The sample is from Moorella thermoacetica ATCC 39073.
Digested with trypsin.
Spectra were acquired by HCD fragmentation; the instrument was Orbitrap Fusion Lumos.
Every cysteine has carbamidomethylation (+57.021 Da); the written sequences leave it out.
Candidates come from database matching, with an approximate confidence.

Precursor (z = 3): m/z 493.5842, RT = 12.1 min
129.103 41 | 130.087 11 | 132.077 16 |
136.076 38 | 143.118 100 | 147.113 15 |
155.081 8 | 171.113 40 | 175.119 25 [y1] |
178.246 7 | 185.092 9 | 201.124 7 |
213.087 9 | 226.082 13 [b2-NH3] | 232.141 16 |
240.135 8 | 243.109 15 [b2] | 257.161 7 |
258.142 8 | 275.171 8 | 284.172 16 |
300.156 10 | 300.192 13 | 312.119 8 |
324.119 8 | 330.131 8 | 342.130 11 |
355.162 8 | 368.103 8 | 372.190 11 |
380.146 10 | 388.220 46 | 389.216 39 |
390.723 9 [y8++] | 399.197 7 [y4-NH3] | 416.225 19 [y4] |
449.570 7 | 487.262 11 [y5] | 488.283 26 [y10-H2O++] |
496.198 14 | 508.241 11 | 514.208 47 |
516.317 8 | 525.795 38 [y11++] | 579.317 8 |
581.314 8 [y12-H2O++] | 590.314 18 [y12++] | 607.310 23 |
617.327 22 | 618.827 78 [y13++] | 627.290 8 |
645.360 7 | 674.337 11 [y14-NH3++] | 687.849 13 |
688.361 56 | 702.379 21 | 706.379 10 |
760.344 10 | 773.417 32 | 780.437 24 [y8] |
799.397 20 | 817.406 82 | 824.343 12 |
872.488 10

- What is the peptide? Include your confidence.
  NQGEGGRPPVAPGSR
Reliability: high
Apparently also in the isolation window: KTDYVVAGEKPGSK (3+, m/z 493.60): y1 147.113, y4 388.220, b4 508.241, y5 516.317, b5 607.310, y6 645.360, y7 702.379, b6 706.379, y8 773.417, y9 872.488